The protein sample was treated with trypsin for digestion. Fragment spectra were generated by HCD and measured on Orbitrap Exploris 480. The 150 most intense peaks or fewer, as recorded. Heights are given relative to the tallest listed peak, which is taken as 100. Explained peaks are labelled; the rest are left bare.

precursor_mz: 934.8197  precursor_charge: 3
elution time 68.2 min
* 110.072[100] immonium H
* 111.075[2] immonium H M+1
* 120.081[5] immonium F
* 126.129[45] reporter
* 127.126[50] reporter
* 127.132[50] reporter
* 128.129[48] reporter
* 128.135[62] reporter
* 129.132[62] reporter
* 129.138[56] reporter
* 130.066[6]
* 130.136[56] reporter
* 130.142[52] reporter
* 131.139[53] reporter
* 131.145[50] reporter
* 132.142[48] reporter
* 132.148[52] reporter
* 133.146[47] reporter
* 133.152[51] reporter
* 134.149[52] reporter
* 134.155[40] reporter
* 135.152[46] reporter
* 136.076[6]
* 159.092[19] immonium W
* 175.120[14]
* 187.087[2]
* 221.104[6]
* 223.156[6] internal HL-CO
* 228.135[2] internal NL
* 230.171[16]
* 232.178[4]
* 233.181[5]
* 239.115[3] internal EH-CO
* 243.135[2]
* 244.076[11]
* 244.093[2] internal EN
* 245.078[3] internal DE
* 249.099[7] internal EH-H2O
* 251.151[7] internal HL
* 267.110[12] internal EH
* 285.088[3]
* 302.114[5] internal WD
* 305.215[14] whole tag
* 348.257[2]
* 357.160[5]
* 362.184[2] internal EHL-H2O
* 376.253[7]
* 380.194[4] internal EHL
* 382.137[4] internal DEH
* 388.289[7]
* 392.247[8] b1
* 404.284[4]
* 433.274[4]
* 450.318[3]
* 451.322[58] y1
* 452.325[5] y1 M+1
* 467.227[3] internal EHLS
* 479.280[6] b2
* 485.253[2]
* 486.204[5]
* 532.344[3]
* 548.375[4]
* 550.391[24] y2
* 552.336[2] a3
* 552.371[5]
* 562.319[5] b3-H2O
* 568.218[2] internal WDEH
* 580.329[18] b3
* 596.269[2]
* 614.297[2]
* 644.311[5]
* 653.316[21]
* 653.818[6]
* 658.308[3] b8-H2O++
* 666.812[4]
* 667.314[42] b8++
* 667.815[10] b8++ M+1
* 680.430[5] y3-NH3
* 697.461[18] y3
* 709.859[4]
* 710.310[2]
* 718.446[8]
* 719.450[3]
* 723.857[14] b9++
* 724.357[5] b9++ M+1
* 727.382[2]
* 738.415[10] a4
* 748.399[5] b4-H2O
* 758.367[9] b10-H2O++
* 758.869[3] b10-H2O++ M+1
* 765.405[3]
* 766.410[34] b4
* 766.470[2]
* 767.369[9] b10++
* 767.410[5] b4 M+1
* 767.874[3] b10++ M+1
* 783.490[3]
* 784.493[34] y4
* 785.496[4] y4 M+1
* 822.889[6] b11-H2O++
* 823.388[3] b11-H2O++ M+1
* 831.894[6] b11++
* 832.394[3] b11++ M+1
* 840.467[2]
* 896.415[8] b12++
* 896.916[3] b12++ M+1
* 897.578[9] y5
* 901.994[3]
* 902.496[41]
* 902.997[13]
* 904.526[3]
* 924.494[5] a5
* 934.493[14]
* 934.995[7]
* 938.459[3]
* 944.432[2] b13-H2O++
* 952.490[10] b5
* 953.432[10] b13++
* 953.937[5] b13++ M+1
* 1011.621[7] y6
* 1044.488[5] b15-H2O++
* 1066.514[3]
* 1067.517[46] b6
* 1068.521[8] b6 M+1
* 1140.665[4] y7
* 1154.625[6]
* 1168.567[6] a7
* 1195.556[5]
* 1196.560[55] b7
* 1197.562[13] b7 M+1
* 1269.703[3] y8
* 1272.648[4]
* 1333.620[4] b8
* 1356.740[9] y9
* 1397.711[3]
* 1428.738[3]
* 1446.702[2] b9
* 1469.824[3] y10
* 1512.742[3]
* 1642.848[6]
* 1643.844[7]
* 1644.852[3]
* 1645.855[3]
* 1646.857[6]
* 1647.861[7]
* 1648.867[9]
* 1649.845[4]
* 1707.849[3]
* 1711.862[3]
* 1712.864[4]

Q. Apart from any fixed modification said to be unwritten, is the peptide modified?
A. Yes, specifically a TMTpro tag on the N-terminus and a TMTpro tag on K18.

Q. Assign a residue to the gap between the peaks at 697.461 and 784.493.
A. gap=87.032; residue=serine (S); residue mass=87.032

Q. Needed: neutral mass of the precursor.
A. 2801.437 Da, obtained as 3 × (m/z − 1.00728).

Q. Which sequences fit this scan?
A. (+304.21)-SSTWWDEHLSEENLSFVK(+304.21), very strong

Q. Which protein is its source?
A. Large ribosomal subunit protein uL3m (Mrpl3, Q99N95), residues 45 to 62.

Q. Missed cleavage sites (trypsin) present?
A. No missed sites.